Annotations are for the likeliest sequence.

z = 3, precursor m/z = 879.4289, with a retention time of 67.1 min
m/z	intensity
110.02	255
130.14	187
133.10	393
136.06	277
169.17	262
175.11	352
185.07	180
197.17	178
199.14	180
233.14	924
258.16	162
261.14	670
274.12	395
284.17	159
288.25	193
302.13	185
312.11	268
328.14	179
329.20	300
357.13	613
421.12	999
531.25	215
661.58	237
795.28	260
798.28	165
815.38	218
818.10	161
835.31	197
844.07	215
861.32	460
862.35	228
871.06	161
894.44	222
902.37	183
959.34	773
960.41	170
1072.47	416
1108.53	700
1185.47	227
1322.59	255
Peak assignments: 175.11 [y_1] | 531.25 [y_5] | 302.13 [y_6^2] | 902.37 [y_10] | 959.34 [y_11] | 1072.47 [y_12] | 1185.47 [y_13] | 1322.59 [y_14] | 661.58 [y_14^2] | 844.07 [y_17^2] | 1108.53 [y_22^2] | 261.14 [b_2] | 421.12 [b_3] | 288.25 [b_5^2] | 835.31 [b_7] | 258.16 [y_2-H2O] | 233.14 [a_2] | 110.02 [imm. H] | 960.41 [y_11+i]
Possible peptides:
1. M[Oxidation]LC[Carbamidomethyl]PGFIDQHVHLIGGGGEAGPTTR (firm)
Modifications: oxidation on M1 and carbamidomethylation on C3 | Chemical formula: C113H178N34O35S2 | Monoisotopic mass: 2635.2635 Da | Error: +0.5 ppm | Cleavages seen: 13 of 24 | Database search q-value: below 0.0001 | Neutral mass: 2635.265 Da | Stretches of unproven order: M1-L2, P4-G5, F6-I7, Q9-V11, G16-E19, G21-T24

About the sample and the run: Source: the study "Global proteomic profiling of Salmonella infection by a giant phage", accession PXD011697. Sample species: Salmonella phage SPN3US. Recorded for this sample: material: cells; medium: M9CA medium with glucose. The protease here was trypsin. Analysis was carried out on Orbitrap Fusion Lumos. Fragment tolerance: 0.5 m/z.